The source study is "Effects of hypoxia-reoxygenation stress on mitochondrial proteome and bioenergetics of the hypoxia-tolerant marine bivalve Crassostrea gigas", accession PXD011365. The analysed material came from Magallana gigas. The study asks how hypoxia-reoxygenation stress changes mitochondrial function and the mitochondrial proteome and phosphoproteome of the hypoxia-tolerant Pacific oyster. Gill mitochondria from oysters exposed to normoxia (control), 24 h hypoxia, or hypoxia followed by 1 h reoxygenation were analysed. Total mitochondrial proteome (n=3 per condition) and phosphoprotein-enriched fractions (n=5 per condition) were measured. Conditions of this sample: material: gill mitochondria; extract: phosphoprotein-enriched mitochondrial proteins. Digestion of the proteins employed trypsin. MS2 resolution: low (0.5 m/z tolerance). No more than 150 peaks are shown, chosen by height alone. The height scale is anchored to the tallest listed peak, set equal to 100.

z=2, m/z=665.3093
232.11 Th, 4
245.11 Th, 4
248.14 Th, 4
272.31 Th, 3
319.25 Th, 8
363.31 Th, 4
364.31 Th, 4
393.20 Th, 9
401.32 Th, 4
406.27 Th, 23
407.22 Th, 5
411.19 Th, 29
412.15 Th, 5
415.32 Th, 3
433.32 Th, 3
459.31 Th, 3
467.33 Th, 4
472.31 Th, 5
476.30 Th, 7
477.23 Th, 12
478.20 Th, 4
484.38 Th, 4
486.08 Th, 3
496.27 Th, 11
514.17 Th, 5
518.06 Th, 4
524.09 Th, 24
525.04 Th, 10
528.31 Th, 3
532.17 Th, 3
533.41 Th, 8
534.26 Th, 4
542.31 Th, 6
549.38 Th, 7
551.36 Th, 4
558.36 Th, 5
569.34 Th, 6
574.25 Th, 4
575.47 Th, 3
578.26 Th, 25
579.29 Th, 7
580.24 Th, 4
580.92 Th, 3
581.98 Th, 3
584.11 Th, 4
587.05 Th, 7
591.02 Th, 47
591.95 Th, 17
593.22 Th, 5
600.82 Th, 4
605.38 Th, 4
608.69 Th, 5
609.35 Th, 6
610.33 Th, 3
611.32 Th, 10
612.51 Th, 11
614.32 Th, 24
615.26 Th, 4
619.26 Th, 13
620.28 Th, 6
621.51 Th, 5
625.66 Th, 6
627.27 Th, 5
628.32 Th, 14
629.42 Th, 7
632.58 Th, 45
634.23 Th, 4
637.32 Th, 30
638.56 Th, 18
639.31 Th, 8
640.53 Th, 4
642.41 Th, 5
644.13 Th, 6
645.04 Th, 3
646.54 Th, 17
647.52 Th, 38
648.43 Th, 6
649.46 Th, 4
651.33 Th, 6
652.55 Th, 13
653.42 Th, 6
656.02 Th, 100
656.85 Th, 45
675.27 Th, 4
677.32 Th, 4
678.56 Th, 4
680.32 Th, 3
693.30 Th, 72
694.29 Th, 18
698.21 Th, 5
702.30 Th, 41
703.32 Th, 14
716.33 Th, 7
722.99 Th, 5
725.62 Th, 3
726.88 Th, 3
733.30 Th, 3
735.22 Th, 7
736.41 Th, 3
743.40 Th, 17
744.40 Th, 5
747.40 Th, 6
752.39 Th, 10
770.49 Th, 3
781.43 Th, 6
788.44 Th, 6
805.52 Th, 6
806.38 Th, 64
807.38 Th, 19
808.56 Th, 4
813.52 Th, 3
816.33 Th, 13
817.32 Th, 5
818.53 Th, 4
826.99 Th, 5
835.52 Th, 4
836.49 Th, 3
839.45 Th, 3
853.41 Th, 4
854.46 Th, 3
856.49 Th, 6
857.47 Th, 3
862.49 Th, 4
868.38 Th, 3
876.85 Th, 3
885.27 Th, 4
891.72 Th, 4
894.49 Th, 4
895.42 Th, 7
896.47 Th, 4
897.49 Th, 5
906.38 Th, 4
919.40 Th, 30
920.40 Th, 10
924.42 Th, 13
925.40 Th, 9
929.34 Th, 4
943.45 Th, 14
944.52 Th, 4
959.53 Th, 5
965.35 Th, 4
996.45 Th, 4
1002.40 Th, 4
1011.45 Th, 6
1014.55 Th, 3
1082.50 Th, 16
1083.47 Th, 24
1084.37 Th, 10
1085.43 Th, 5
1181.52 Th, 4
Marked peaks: y2 +GR = 232.11, y3 +S = 319.25, y4 +S = 406.27, y5 +A = 477.23, y6 +T = 578.26, y7 +D = 693.30, y8 +L = 806.38, y9 +L = 919.40, y10 +Y = 1082.50, b2 +C[Carbamidomethyl]S = 248.14, b3 +Y = 411.19, b4 +L = 524.09, b5 +L = 637.32, b6 +D = 752.39, b7 +T = 853.41, b8 +A = 924.42, b9 +S = 1011.45, y7-H2O = 675.27, b3-H2O = 393.20, b5-H2O = 619.26, b8-H2O = 906.38, a4 = 496.27, p-H2O^2+ = 656.02, y4 iso1 = 407.22, b3 iso1 = 412.15, y5 iso1 = 478.20, b4 iso1 = 525.04, y6 iso1 = 579.29, b5-H2O iso1 = 620.28, y7 iso1 = 694.29, y8 iso1 = 807.38, y9 iso1 = 920.40, b8 iso1 = 925.40
Peptide: C[Carbamidomethyl]SYLLDTASSGR (prob. 0.99)
PTMs: carbamidomethylation on C1; Chemical formula: C54H88N16O21S; Theoretical neutral mass: 1328.6031 Da; Bonds covered: 9 of 11